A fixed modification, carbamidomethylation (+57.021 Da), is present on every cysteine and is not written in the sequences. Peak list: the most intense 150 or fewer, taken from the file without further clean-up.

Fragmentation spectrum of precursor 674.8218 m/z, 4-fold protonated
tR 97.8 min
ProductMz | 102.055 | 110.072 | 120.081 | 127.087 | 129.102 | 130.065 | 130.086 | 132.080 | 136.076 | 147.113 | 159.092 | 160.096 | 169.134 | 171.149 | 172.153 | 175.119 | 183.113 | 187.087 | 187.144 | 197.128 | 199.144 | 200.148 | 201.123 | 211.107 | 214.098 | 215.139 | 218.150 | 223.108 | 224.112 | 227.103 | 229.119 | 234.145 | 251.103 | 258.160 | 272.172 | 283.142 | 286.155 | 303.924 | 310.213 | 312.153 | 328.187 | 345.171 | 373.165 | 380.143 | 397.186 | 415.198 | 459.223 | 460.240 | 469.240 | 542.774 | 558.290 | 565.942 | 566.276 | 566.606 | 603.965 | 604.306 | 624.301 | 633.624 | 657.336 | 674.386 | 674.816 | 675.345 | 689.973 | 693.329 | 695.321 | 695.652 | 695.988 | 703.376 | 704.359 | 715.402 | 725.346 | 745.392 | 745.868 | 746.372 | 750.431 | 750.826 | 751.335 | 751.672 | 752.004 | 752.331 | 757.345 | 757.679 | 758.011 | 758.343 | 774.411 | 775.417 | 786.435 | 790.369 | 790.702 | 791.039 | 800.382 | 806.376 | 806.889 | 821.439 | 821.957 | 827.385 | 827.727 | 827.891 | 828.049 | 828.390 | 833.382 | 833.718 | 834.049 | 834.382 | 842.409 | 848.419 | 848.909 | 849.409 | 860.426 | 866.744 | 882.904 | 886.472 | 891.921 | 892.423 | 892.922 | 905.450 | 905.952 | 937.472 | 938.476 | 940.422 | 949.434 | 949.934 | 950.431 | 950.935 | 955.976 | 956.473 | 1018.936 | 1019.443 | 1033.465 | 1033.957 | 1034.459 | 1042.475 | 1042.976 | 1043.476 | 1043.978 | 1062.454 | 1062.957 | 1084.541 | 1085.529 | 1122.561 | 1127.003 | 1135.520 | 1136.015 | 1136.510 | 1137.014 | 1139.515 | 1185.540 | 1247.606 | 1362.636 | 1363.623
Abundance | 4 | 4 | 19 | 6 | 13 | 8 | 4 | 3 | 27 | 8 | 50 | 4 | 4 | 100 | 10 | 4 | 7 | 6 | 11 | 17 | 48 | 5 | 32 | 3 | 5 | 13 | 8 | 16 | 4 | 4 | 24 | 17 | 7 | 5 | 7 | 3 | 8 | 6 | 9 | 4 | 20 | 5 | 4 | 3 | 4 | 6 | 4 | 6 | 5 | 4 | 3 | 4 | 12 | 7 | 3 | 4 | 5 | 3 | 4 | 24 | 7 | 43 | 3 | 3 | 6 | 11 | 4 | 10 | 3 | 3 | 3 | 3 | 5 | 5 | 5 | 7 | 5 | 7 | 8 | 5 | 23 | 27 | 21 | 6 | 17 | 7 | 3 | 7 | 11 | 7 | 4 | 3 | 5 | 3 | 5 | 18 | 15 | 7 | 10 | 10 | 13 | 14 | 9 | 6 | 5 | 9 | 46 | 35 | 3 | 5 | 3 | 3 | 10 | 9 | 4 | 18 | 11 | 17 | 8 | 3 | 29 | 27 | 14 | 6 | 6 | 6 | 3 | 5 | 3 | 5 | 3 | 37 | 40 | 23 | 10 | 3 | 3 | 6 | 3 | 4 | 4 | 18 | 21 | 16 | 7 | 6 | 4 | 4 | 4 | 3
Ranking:
1. VVEVWWDEYKDYFYASRPESK (0.99)
Formula: C128H174N28O37; Monoisotopic mass: 2695.2595 Da; Precursor error: -0.5 ppm; Matched intensity: 62%; Protein: N-acetylgalactosaminyltransferase 7 (Galnt7, Q80VA0); Residues: 468-488; Species: Mus musculus; Precursor neutral mass: 2695.258 Da; Order not shown by the fragments: E8-Y9, S16-R17, P18-E19
Labelled peaks:
| m/z | ion |
|---|---|
| 102.055 | imm(E) |
| 120.081 | imm(F) |
| 129.102 | y1-H2O |
| 130.086 | y1-NH3 |
| 136.076 | imm(Y) |
| 147.113 | y1 |
| 159.092 | imm(W) |
| 160.096 | imm(W) iso1 |
| 171.149 | a2 |
| 172.153 | a2 iso1 |
| 199.144 | b2 |
| 200.148 | b2 iso1 |
| 201.123 | VE-CO internal |
| 211.107 | VE-H2O internal |
| 227.103 | PE internal |
| 229.119 | VE internal |
| 234.145 | y2 |
| 258.160 | VW-CO internal |
| 286.155 | VW internal |
| 328.187 | b3 |
| 345.171 | WW-CO internal |
| 373.165 | WW internal |
| 397.186 | EVW-H2O internal |
| 415.198 | EVW internal |
| 460.240 | y4 |
| 469.240 | y8++ |
| 542.774 | y9++ |
| 624.301 | y10++ |
| 695.321 | y16+++ |
| 695.652 | y16+++ iso1 |
| 695.988 | y16+++ iso2 |
| 703.376 | y6 |
| 745.868 | y12++ |
| 746.372 | y12++ iso1 |
| 757.345 | y17+++ |
| 757.679 | y17+++ iso1 |
| 758.011 | y17+++ iso2 |
| 758.343 | y17+++ iso3 |
| 774.411 | y7 |
| 775.417 | y7 iso1 |
| 790.369 | y18+++ |
| 790.702 | y18+++ iso1 |
| 791.039 | y18+++ iso2 |
| 833.382 | y19+++ |
| 833.718 | y19+++ iso1 |
| 834.049 | y19+++ iso2 |
| 834.382 | y19+++ iso3 |
| 891.921 | y14++ |
| 892.423 | y14++ iso1 |
| 892.922 | y14++ iso2 |
| 937.472 | y8 |
| 938.476 | y8 iso1 |
| 940.422 | y15-H2O++ |
| 949.434 | y15++ |
| 949.934 | y15++ iso1 |
| 950.431 | y15++ iso2 |
| 950.935 | y15++ iso3 |
| 1033.465 | y16-H2O++ |
| 1033.957 | y16-NH3++ |
| 1034.459 | y16-NH3++ iso1 |
| 1042.475 | y16++ |
| 1042.976 | y16++ iso1 |
| 1043.476 | y16++ iso2 |
| 1043.978 | y16++ iso3 |
| 1084.541 | y9 |
| 1127.003 | y17-NH3++ |
| 1135.520 | y17++ |
| 1136.015 | y17++ iso1 |
| 1136.510 | y17++ iso2 |
| 1137.014 | y17++ iso3 |
| 1247.606 | y10 |
| 1362.636 | y11 |

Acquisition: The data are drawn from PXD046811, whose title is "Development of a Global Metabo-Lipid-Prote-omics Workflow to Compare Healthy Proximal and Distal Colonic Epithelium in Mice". The origin of the sample is Mus musculus. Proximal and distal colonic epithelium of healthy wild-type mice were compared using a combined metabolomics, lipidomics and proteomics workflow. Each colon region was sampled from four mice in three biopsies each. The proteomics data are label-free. Sample conditions: genotype: wild type; health: healthy. Protease for the digest: trypsin. These are HCD spectra acquired on Q Exactive HF-X.